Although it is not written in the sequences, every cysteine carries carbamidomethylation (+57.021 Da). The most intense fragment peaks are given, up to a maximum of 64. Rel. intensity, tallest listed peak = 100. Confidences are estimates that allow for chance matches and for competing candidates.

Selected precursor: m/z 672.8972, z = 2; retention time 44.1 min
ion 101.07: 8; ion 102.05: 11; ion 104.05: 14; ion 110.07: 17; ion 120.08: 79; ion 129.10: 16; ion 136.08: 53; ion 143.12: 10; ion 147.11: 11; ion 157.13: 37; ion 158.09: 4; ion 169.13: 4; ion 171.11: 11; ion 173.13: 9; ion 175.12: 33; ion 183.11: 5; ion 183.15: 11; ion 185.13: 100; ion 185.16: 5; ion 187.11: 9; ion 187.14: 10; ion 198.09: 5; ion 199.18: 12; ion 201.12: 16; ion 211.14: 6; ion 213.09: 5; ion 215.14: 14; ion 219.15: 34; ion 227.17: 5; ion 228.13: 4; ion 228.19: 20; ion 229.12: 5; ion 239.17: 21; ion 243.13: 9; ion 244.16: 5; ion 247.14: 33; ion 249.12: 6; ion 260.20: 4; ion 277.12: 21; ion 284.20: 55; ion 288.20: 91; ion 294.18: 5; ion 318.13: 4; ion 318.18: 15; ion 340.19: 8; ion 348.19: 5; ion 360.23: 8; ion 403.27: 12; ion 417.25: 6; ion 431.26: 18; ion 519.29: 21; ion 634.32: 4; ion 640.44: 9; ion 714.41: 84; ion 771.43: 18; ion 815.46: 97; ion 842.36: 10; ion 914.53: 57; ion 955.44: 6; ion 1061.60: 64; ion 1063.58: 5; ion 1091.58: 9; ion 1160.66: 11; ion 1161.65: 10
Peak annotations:
y1 +R	175.12
y2 +L	288.20
y6	714.41
y7 +T	815.46
y8 +V	914.53
y9 +F	1061.60
y10 +V	1160.66
b2 +LA	185.13
b3 +V	284.20
b4 +F	431.26
y1-17	158.09
a2	157.13
a4	403.27
internal AV-28	143.12
internal AV	171.11
internal VT-28	173.13
internal VT-18	183.11
internal PL-28	183.15
internal LT-28	187.14
internal VT	201.12
internal PL	211.14
internal LT	215.14
internal VF-28	219.15
internal DL	229.12
internal VF	247.14
internal AVF	318.18
internal FVT	348.19
internal AVFV	417.25
imm. F	120.08
Likeliest peptide: LAVFVTPLTDLR
Confidence: 99%
Modifications: none
Chemical formula: C63H105N15O17
Theoretical neutral mass: 1343.7813 Da
Mass error: -1.1 ppm
Matched intensity: 71%
Bond coverage: 7 of 11
From protein: DNA mismatch repair protein Msh2 (MSH2, P43246)
Measured neutral mass: 1343.780 Da
Residues whose order the peaks leave open: L1-A2, P7-D10

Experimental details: Organism of origin: Homo sapiens. Sample conditions: run type: fraction series; strain: HCCLM3; material: cells; health: hepatocellular carcinoma; method: Q Exactive, data-dependent LC-MS/MS. For these spectra the fragmentation method was HCD.